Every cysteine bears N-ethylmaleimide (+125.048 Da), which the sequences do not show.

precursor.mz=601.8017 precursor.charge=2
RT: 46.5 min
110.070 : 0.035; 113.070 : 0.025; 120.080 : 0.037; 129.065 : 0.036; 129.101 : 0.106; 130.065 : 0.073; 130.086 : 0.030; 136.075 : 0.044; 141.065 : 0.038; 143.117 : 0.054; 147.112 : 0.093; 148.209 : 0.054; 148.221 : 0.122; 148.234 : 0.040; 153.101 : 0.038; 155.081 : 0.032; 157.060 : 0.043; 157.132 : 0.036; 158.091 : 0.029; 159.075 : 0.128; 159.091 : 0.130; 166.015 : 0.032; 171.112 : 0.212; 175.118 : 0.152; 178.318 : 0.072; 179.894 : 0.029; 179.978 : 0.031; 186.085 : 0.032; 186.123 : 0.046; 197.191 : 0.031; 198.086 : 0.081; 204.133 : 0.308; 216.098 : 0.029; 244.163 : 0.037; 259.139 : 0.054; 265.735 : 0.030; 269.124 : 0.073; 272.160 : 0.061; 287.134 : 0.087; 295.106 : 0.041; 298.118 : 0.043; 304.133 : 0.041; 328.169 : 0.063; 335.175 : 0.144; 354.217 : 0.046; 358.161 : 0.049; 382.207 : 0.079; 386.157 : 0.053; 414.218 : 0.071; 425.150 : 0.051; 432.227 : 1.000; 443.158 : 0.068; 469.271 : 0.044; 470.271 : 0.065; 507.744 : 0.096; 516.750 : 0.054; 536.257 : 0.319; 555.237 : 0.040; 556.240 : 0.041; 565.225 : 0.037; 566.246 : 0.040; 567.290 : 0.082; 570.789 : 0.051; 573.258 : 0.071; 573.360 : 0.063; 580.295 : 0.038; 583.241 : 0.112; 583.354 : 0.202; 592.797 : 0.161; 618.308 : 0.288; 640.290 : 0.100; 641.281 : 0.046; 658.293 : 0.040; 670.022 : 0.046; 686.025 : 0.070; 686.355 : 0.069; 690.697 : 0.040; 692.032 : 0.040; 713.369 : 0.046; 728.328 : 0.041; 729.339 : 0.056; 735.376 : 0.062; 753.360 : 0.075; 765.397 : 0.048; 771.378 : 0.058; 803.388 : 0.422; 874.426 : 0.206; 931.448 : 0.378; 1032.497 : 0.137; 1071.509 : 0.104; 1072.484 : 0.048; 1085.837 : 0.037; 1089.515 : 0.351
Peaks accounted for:
m/z 147.112: y1 +K
m/z 204.133: y2 +G
m/z 335.175: y3 +M
m/z 432.227: y4 +P
m/z 618.308: y5 +W
m/z 803.388: y7 +GQ
m/z 874.426: y8 +A
m/z 931.448: y9 +G
m/z 1032.497: y10 +T
m/z 516.750: y10 2+
m/z 1089.515: y11 +G
m/z 171.112: b2 +IG
m/z 272.160: b3 +T
m/z 771.378: b8
m/z 129.101: y1-H2O
m/z 130.086: y1-NH3
m/z 186.123: y2-H2O
m/z 414.218: y4-H2O
m/z 729.339: y6-NH3
m/z 507.744: y10-H2O 2+
m/z 1071.509: y11-H2O
m/z 1072.484: y11-NH3
m/z 536.257: y11-H2O 2+
m/z 153.101: b2-H2O
m/z 382.207: b5-H2O
m/z 567.290: b7-H2O
m/z 753.360: b8-H2O
m/z 143.117: a2
m/z 244.163: a3
m/z 592.797: precursor-H2O 2+
m/z 129.065: GA internal
m/z 141.065: GT-H2O internal
m/z 158.091: GQ-CO internal
m/z 159.075: GT internal
m/z 186.085: GQ internal
m/z 198.086: GTG-H2O internal
m/z 216.098: GTG internal
m/z 287.134: GTGA internal
m/z 159.091: imm(W)
ID: IGTGAGQWPMGK (99%)
Modified residues: none
Monoisotopic mass: 1201.5914 Da
Precursor mass error: -2.1 ppm
Bond coverage: 10 of 11
Source protein: BY PROTMAP: gi|472588334|gb|EMS25806.1| lupus La protein [Rhodosporidium toruloides NP11] gi|647396121|emb|CDR38144.1| RHTO0S03e04522g1_1 [Rhodosporidium toruloides] (FGENESH: predicted gene_1.683, A0A0K3C894)
Position in protein: 359-370
Order taken from the database: G6-Q7

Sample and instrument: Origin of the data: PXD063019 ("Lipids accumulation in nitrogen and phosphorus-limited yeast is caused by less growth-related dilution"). Species listed for the study: Yarrowia lipolytica and Rhodotorula toruloides. Experimental condition: strain: IFO0880; material: cells; method: label-free data-dependent acquisition, Orbitrap Fusion Lumos. Protein cleavage by trypsin. The peptide ions were fragmented by HCD.